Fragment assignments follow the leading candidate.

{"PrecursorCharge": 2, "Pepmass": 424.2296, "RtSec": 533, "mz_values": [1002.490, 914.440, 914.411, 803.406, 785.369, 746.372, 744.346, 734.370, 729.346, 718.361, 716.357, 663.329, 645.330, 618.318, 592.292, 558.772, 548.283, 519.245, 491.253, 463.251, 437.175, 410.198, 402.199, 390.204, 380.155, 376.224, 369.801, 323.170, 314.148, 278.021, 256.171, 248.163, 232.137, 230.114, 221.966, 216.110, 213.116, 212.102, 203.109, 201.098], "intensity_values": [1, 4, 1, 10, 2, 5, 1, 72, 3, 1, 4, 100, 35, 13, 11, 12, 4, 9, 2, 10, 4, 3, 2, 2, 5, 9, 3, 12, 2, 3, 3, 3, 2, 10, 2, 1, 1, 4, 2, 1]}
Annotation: 248.163 = y(2) +TK; 376.224 = y(3) +Q; 463.251 = y(4) +S; 592.292 = y(5) +E; 663.329 = y(6) +A; 734.370 = y(7) +A; 645.330 = y(6)-H2O; 716.357 = y(7)-H2O; 212.102 = int(QT-H2O); 230.114 = int(QT)
Sequence: IAAESQTK
Certainty: near certain
Modified residues: none | Precursor error: -0.1 ppm | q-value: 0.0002 | Precursor neutral mass: 846.445 Da | Residues the ladder does not order: T7-K8

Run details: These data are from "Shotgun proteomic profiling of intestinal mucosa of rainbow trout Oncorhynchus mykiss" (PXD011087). Species sampled: Oncorhynchus mykiss. Experimental condition: material: posterior intestinal mucosa; treatment: mock exposure (sterile tryptic soya broth); time: 3 days post exposure; extract: FASP tryptic digest. Enzyme: trypsin. The mass spectrometer was TripleTOF 5600.